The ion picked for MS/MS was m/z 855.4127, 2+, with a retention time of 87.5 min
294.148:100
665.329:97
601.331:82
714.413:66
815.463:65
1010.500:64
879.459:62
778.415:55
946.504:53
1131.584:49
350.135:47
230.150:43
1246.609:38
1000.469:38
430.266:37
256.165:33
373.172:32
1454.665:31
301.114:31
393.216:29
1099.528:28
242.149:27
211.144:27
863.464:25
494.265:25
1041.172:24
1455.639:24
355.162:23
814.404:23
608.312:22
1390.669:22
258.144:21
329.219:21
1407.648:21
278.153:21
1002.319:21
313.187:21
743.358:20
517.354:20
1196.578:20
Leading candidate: AALGSDGQMTLGNTVM[Oxidation]K - 99%
PTMs: oxidation on M16; Calculated monoisotopic mass: 1708.8124 Da; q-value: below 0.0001; Taxon: Chlorobaculum tepidum; Observed mass: 1708.811 Da
Matched peaks:
294.148  y(2)
665.329  y(6)
601.331  y(6)-CH4SO
714.413  y(7)-CH4SO
815.463  y(8)-CH4SO
1010.500  y(9)
879.459  y(8)
778.415  y(7)
946.504  y(9)-CH4SO
1131.584  y(11)-CH4SO
230.150  y(2)-CH4SO
1246.609  y(12)-CH4SO
430.266  y(4)-CH4SO
256.165  b(3)
373.172  int(LGSD)
1454.665  y(14)
301.114  int(DGQ)
393.216  y(3)
242.149  int(ALG)
494.265  y(4)
608.312  y(5)
1390.669  y(14)-CH4SO
258.144  int(LGS)
329.219  y(3)-CH4SO
313.187  b(4)

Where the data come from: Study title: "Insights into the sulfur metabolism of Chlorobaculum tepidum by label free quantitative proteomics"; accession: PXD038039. The material is from Chlorobaculum tepidum TLS. Recorded for this sample: material: whole cell lysate; time: 20 hours post incubation. The digesting enzyme was trypsin. Method used for fragmentation: HCD.